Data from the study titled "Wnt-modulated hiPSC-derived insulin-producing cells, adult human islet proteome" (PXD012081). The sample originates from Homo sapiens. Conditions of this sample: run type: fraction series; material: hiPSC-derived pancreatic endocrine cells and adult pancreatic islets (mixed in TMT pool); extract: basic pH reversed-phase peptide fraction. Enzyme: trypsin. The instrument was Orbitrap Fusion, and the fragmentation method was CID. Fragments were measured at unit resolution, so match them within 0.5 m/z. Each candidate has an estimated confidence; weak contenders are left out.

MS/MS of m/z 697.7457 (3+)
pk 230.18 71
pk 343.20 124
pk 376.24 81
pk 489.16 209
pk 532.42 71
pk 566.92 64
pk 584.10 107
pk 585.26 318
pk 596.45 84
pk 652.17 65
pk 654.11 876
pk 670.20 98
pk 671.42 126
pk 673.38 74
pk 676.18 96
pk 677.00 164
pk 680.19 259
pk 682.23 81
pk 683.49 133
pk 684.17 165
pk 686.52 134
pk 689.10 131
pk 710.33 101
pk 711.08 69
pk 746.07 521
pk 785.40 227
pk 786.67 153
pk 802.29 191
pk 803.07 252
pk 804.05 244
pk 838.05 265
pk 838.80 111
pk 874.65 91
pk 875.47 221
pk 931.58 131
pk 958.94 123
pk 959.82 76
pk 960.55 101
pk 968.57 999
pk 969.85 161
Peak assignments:
m/z 785.40: y7
m/z 875.47: y13 2+
m/z 343.20: b1 +(tmt)-I
m/z 489.16: b4 2+ +FK(tmt)E
m/z 532.42: b5 2+ +S
m/z 596.45: b6 2+ +Q
m/z 654.11: b7 2+ +D
m/z 710.33: b8 2+ +L
m/z 746.07: b9 2+ +A
m/z 802.29: b10 2+ +I
m/z 838.05: b11 2+ +A
m/z 958.94: b13 2+ +IE
Top hit: (tmt)-IFK(tmt)ESQDLAIAIER
P(correct): 99%
Modified residues: a TMT 6/10/11-plex tag on the N-terminus and a TMT 6/10/11-plex tag on K3
Theoretical neutral mass: 2090.2141 Da
Intensity explained: 40%
Cleavages seen: 10 of 13
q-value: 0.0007
Measured neutral mass: 2090.215 Da